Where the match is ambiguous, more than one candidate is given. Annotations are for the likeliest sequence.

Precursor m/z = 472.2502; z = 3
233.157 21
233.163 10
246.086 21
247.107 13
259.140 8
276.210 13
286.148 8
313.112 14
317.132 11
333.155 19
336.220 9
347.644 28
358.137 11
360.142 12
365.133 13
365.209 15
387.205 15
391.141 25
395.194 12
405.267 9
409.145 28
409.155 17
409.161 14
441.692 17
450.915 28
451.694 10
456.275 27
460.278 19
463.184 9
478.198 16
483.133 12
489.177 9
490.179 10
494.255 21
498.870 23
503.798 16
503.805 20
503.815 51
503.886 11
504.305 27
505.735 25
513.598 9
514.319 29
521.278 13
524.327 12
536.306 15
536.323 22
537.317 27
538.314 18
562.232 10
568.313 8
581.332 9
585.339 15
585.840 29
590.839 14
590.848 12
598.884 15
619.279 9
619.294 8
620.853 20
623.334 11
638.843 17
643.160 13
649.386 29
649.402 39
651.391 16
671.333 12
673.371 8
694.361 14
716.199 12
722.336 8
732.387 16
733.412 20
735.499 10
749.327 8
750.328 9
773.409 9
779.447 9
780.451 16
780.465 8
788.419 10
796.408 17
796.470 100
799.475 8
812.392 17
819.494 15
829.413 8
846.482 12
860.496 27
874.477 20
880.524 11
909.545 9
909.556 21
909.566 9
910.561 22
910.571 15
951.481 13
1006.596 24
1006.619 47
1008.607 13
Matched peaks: 536.323 = y4 | 649.402 = y5 +I | 796.470 = y6 +F | 909.556 = y7 +L | 1006.619 = y8 +P | 503.805 = y8²⁺ | 585.339 = y9²⁺ +Y | 409.155 = b3 +MNY | 619.294 = b5 +PL | 779.447 = y6-NH3 | 391.141 = b3-H2O | 489.177 = b4-NH3 | 749.327 = b6-NH3 | 521.278 = int. YPLF | 910.561 = y7 iso1
Match: MNYPLFINFKK
Probability: 90%
Modified residues: none
Calculated monoisotopic mass: 1413.7479 Da
Mass error: -13.5 ppm
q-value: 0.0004
Source protein: LURP-one-related family protein (NEF87_001768, A0ABY6HQ68)
Protein positions: 1-11
Organism: Candidatus Lokiarchaeum
Neutral mass: 1413.729 Da
Residues the ladder does not order: M1-N2, N8-K11

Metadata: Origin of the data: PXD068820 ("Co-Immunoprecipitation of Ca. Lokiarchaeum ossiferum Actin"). Sample species: Candidatus Lokiarchaeum ossiferum. Conditions of this sample: material: formaldehyde-crosslinked cell lysate; treatment: anti-Lokiactin antibody pull-down; extract: immunoprecipitation, on-bead digest. The peptides come from proteins digested with trypsin. The peptides were measured on timsTOF HT.